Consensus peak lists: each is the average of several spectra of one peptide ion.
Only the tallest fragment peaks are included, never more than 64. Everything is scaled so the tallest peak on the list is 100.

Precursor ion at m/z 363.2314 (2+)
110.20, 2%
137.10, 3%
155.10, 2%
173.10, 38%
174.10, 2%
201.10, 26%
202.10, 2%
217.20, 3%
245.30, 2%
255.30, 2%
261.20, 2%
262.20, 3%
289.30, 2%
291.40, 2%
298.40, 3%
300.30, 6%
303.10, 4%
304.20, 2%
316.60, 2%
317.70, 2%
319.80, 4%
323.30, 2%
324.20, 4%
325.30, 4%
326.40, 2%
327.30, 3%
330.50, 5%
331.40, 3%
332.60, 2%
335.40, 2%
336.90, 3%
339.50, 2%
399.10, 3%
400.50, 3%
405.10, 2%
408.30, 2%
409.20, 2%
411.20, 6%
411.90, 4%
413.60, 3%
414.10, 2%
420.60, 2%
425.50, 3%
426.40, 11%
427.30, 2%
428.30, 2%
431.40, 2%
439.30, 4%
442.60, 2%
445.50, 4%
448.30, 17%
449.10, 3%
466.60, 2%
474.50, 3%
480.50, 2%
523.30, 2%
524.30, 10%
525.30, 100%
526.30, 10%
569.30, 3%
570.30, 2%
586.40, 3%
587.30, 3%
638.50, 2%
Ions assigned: 173.10 [a2], 201.10 [b2], 298.40 [b3], 448.30 [b5-H2O], 449.10 [b5-H2O isotope], 525.30 [y5], 526.30 [y5 isotope]
ID: SLPPALK
Certainty: good
Modified residues: none
Share of listed intensity explained: 55%
Protein's organism: Schizosaccharomyces pombe

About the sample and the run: In terms of species, the sample is from Schizosaccharomyces pombe. Fragmentation by CID. Low-resolution MS/MS; allow 0.5 m/z on fragment masses.